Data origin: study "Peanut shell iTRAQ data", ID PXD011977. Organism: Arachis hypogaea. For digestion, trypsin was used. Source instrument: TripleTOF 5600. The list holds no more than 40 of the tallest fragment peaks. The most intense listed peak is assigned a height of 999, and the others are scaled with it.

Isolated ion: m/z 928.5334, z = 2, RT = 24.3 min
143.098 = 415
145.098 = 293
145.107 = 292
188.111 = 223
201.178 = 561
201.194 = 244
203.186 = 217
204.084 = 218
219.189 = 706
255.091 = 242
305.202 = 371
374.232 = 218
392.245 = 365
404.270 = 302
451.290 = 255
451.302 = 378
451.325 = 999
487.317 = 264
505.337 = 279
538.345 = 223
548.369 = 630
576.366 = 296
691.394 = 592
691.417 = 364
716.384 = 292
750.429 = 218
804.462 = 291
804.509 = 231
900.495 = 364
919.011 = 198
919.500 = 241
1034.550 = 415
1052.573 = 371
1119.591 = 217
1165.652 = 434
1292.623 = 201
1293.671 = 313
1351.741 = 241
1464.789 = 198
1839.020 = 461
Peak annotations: 451.325 y1; 1052.573 y6; 1165.652 y7; 1351.741 y9; 1464.789 y10; 392.245 b1; 505.337 b2; 576.366 b3; 691.394 b4; 804.462 b5; 1034.550 b7; 487.317 b2-H2O; 548.369 a3
Best hit: [+304.2054]-SLADITEEEIK[+304.2054] (confident)
PTMs: an iTRAQ 8-plex tag on the N-terminus and an iTRAQ 8-plex tag on K11 | Monoisotopic mass: 1855.0400 Da | Matched intensity: 39% | From protein: Inositol-tetrakisphosphate 1-kinase (Ahy_A01g001989, A0A445EPW6) | Protein positions: 205-215 | Taxon: Arachis hypogaea